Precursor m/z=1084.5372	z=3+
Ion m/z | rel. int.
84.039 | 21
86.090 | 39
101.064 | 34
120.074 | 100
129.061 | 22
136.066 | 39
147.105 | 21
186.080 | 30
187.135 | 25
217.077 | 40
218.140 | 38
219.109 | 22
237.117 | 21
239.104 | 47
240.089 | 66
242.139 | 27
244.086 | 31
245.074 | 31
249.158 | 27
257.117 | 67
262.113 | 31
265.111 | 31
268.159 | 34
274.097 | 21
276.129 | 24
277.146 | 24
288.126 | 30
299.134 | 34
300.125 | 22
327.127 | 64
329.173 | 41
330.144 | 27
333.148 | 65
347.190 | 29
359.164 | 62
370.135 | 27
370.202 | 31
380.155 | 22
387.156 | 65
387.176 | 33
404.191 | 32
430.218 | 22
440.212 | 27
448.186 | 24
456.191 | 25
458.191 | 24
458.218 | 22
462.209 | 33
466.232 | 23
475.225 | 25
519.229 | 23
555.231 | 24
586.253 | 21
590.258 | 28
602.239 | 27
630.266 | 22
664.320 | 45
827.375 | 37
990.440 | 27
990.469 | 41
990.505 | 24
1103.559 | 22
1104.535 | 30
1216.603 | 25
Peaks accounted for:
ion	m/z
y3	347.190
y6	664.320
y7	827.375
y8	990.440
y10	1216.603
b4	404.191
b5	475.225
b6	590.258
y2-NH3++	101.064
Likeliest peptide: AAFNADTDGLAGIQQFAGDATLLYYTTDEAK, good, 90%
Modified residues: none
Elemental formula: C144H215N35O51
Theoretical neutral mass: 3250.5306 Da
Precursor error: +18.2 ppm
Intensity explained: 13%
Observed mass: 3250.590 Da

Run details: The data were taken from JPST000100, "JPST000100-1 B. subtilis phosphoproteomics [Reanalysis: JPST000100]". Taxon: Bacillus subtilis. Sample details: extract: phosphopeptide enrichment. The digesting enzyme was trypsin. Acquisition was done on TripleTOF 5600.